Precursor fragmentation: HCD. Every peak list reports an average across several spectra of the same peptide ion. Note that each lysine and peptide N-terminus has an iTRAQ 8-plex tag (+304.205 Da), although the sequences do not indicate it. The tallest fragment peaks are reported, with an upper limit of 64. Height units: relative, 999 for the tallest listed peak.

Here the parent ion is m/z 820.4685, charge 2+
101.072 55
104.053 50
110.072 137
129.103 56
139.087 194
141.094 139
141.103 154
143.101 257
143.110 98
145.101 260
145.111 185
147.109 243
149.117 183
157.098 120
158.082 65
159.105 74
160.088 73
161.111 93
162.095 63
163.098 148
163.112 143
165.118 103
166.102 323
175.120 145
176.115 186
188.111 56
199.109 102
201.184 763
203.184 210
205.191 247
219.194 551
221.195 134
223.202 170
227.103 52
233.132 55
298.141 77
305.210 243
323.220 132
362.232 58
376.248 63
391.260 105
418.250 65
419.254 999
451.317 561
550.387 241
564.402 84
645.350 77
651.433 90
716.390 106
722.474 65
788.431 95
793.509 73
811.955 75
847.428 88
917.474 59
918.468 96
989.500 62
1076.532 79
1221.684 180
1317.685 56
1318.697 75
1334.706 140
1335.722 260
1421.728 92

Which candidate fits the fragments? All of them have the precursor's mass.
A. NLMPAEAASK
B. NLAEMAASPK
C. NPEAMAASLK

C fits best.

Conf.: very high
Assignments: y1 451.317 | y2 564.402 | y3 651.433 | y4 722.474 | y5 793.509 | y9 1221.684 | b1 419.254 | b3 645.350 | b4 716.390 | b5 847.428 | b6 918.468 | b7 989.500 | b8 1076.532 | a1 391.260 | p-17(2+) 811.955 | internal-PEA 298.141 | immonium M 104.053 | whole tag 305.210